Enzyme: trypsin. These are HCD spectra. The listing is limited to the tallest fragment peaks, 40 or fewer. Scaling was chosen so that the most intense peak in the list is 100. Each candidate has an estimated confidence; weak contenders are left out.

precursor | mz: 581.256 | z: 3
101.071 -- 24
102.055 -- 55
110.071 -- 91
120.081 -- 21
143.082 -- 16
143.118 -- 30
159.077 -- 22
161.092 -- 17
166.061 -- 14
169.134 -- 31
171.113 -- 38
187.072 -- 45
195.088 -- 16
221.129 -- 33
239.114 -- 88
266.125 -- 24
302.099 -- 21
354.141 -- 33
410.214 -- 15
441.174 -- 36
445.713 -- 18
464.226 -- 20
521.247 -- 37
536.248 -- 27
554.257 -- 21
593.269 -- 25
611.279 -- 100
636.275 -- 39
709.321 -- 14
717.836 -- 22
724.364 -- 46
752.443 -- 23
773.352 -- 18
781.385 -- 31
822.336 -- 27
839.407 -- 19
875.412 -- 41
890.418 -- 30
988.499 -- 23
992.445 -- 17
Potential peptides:
1. TFDDQVNEGDMTIEK, probability 0.60
2. LSTPMEDTMWDIM(+15.99)R, probability 0.10
Matched peaks (best match): 221.129 a2, 101.071 Q immonium, 102.055 E immonium, 120.081 F immonium